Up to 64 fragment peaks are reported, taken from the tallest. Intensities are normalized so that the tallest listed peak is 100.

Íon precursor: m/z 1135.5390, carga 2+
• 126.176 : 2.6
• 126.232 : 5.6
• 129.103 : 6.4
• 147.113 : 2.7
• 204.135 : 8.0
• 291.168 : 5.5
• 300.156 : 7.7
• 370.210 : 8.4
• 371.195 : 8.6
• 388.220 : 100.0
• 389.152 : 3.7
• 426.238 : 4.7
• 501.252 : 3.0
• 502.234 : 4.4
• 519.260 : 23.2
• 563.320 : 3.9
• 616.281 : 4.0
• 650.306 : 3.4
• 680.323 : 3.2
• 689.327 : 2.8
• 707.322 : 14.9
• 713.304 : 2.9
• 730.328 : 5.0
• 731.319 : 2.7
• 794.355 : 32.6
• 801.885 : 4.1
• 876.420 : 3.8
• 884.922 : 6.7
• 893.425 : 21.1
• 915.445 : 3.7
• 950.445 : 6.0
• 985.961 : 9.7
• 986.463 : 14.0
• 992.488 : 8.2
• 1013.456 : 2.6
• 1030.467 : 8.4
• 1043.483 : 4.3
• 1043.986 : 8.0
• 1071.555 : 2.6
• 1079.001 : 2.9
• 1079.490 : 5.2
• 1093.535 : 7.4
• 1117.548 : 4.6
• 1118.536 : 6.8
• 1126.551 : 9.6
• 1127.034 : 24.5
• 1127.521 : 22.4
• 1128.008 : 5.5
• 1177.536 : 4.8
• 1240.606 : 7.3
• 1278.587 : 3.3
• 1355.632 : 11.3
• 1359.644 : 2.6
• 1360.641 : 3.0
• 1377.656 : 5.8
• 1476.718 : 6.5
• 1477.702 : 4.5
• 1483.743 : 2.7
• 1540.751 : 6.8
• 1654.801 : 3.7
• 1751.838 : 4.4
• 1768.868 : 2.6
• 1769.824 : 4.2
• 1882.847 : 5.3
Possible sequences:
  IADAMNNGKDFTVVSGMMPSGK [very strong]
Formula: C95H156N26O32S3
Theoretical neutral mass: 2269.0541 Da
Precursor mass error: +4.1 ppm
Share of listed intensity explained: 86%
Bonds covered: 21 of 21
Protein match: Tryptophan--tRNA ligase (trpS, Q6LWW2)
Residues: 53-74
Organism: Methanococcus maripaludis
Precursor neutral mass: 2269.063 Da
Matched peaks: y1-H2O 129.103 | y1 147.113 | y2 204.135 | y3 291.168 | b3 300.156 | y4-H2O 370.210 | b4 371.195 | y4 388.220 | int ADAM 389.152 | y5-H2O 501.252 | b5 502.234 | y5 519.260 | b6 616.281 | y6 650.306 | b13-H2O++ 680.323 | b13++ 689.327 | y7 707.322 | b7-NH3 713.304 | b7 730.328 | y8 794.355 | b16-H2O++ 801.885 | b17++ 876.420 | y17++ 884.922 | y9 893.425 | b9 915.445 | y18++ 950.445 | y19++ 985.961 | y19++ M+1 986.463 | y10 992.488 | b10 1030.467 | y20++ 1043.483 | y20++ M+1 1043.986 | y21++ 1079.001 | y11 1093.535 | precursor-H2O++ 1126.551 | precursor-NH3++ 1127.034 | b11 1177.536 | y12 1240.606 | b12 1278.587 | y13 1355.632 | b13-H2O 1359.644 | b13-NH3 1360.641 | b13 1377.656 | b14 1476.718 | y14 1483.743 | y15 1540.751 | y16 1654.801 | b17 1751.838 | y17 1768.868 | b18 1882.847

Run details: Species listed for the study: Nitratidesulfovibrio vulgaris str. Hildenborough and Methanococcus maripaludis S2. Sample conditions: treatment: monoculture; material: whole cells; medium: CCMA medium, anaerobic, 37 °C; time: stationary phase. Cleaved with trypsin. Instrument: Orbitrap Exploris 480; fragmentation: HCD.